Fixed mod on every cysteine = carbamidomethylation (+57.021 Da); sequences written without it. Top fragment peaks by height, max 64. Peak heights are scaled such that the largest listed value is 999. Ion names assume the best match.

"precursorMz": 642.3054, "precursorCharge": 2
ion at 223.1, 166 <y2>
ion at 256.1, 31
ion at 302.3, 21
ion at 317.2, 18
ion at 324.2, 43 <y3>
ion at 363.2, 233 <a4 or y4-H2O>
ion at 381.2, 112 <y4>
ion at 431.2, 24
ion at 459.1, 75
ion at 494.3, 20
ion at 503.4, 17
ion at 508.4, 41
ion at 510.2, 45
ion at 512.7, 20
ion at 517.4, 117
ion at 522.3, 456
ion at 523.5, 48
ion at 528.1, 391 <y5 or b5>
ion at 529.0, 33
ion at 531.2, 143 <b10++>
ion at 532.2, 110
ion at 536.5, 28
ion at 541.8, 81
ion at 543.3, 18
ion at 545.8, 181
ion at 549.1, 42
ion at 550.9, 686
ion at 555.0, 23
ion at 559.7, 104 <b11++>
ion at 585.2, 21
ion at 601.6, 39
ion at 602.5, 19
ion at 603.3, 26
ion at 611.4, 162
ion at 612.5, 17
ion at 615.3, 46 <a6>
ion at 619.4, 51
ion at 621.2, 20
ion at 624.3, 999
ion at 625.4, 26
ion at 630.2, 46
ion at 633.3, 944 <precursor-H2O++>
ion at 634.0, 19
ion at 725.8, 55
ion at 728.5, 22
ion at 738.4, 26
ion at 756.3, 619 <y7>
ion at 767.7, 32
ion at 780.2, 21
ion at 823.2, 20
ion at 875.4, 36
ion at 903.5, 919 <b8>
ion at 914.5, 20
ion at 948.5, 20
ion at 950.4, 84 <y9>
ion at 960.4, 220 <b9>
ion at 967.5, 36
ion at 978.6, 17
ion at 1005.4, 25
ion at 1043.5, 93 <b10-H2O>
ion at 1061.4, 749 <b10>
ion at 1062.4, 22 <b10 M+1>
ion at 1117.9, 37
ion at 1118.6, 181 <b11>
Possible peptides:
- GYLGHDIFGTGF | 99%
Modifications: none | Elemental formula: C61H82N14O17 | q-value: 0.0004 | Precursor neutral mass: 1282.596 Da | Peptide ends: one end was not made by the enzyme

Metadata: Species listed for the study: Acetobacterium wieringae and Anaerotignum neopropionicum DSM 3847. Conditions of this sample: strain: Acetobacterium wieringae strain JM + Anaerotignum neopropionicum DSM 3847; material: cell pellet; treatment: carbon monoxide with 20 mM acetate; medium: basal medium with 1 mM formate, 0.1 g/L yeast extract, 20 mM acetate, CO/N2/CO2 (50:30:20) headspace; time: day 15; extract: SDS lysate, in-gel trypsin digest; fraction: gel slice 1. Enzyme used for proteolysis: trypsin. MS/MS on LTQ Orbitrap, fragmentation by CID. Fragment tolerance: 0.5 m/z.